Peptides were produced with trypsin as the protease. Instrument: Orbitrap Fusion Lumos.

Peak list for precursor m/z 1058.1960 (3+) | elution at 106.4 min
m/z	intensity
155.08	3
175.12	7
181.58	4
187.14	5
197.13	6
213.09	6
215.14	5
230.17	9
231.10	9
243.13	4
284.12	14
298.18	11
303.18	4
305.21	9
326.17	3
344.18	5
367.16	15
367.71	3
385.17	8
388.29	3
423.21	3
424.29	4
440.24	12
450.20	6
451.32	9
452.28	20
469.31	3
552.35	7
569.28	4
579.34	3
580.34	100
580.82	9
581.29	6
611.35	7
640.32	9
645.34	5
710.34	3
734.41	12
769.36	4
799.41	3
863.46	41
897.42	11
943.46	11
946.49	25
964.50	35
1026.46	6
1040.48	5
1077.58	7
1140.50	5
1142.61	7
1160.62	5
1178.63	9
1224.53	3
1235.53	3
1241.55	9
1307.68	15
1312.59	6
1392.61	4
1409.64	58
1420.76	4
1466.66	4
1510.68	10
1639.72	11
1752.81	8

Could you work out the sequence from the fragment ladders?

The precursor at m/z 1058.1960 with charge 3+ has a neutral mass of 3171.566 Da.

Series: y; read from: C-terminus; start: water plus a proton (19.018):
y1 175.12: +156.10 = R
y2 303.18: +128.06 = Q
y3 440.24: +137.06 = H
y4 569.28: +129.04 = E
y5 640.32: +71.04 = A
y6 769.36: +129.04 = E
y7 897.42: +128.06 = Q
y8 1026.46: +129.04 = E
y9 1140.50: +114.04 = N
y10 1241.55: +101.05 = T
y11 1312.59: +71.04 = A
y12 1409.64: +97.05 = P
y13 1510.68: +101.04 = T
y14 1639.72: +129.04 = E
y15 1752.81: +113.09 = L/I
Subtract the last y ion from the whole peptide (MH+): 1419.76 = an unresolved gap

Stepping through the b ions from the N-terminus, beginning from a proton (1.007):
b1 452.28: +451.27 = F with the terminal +304.21
b2 580.34: +128.06 = Q
b4 734.41: +154.07 = a gap (could be G + P, in either order)
b5 863.46: +129.05 = E
b6 964.50: +101.04 = T
b7 1077.58: +113.08 = L/I
b8 1178.63: +101.05 = T
b9 1307.68: +129.05 = E
b10 1420.76: +113.08 = L/I

Sequence with mass gaps: (+304.21)-FQ<154.07>ETLTELLETPATNEQEAEHQR. L = Leu or Ile.

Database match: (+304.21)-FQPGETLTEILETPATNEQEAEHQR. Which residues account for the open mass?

154.07 = PG (calculated 154.074)
Its calculated mass is 3171.564 Da, and the precursor gives 3171.566.

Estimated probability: 99%
Peaks accounted for: 155.08 [int(PG)], 175.12 [y1], 187.14 [int(TL-CO)], 197.13 [int(TL-H2O)], 213.09 [int(ET-H2O)], 215.14 [int(TL)], 231.10 [int(ET)], 243.13 [int(EI)], 284.12 [int(PGE)], 303.18 [y2], 305.21 [tag ion], 326.17 [int(ETL-H2O)], 344.18 [int(ETL)], 385.17 [int(PGET)], 423.21 [y3-NH3], 424.29 [a1], 440.24 [y3], 452.28 [b1], 552.35 [a2], 569.28 [y4], 580.34 [b2], 640.32 [y5], 734.41 [b4], 769.36 [y6], 863.46 [b5], 897.42 [y7], 946.49 [b6-H2O], 964.50 [b6], 1026.46 [y8], 1077.58 [b7], 1140.50 [y9], 1160.62 [b8-H2O], 1178.63 [b8], 1224.53 [y10-NH3], 1241.55 [y10], 1307.68 [b9], 1312.59 [y11], 1392.61 [y12-NH3], 1409.64 [y12], 1420.76 [b10], 1510.68 [y13], 1639.72 [y14], 1752.81 [y15]